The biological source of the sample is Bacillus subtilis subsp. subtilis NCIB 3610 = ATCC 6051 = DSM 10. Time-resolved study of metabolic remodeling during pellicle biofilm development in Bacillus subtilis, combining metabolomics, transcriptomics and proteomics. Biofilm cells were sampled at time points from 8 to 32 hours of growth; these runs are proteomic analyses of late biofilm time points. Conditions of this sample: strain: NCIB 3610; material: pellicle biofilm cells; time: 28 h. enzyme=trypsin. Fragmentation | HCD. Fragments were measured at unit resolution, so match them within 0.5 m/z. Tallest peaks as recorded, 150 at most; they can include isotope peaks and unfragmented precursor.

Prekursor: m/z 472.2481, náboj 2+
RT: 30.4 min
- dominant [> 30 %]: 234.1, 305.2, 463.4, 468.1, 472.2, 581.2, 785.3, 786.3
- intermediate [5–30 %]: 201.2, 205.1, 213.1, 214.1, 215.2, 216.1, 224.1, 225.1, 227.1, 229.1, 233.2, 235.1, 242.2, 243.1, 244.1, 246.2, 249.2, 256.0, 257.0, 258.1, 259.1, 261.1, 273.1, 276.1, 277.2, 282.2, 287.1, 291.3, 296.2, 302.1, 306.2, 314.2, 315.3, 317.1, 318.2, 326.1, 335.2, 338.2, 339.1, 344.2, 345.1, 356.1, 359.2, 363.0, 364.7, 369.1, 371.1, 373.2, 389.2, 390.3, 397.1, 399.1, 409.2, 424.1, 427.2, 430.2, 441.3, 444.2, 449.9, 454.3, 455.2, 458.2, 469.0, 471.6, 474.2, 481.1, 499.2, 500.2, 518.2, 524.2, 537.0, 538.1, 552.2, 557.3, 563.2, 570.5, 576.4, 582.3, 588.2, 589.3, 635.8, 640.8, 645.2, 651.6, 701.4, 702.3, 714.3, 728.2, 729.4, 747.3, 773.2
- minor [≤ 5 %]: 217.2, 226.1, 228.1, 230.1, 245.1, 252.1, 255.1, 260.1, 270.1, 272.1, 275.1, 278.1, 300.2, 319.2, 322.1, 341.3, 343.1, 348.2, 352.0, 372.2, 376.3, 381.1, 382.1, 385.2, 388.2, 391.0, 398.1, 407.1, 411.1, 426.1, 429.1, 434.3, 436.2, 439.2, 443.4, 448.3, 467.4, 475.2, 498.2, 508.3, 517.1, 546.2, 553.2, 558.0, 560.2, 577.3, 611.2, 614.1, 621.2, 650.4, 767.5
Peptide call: GTGFLYASK (confident)
Formula: C44H66N10O13
Calculated mass: 942.4811 Da
Bond coverage: 6 of 8
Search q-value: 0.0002
Source protein: Putative cysteine desulfurase IscS 1 (iscS1, O34599)
Location: 208-216
Protein's organism: Bacillus subtilis
Interpreted peaks: 216.1 b3 | 234.1 y2 | 305.2 y3 | 463.4 p-H2O++ | 468.1 y4 | 469.0 y4 M+1 | 581.2 y5 | 582.3 y5 M+1 | 728.2 y6 | 729.4 y6 M+1 | 785.3 y7 | 786.3 y7 M+1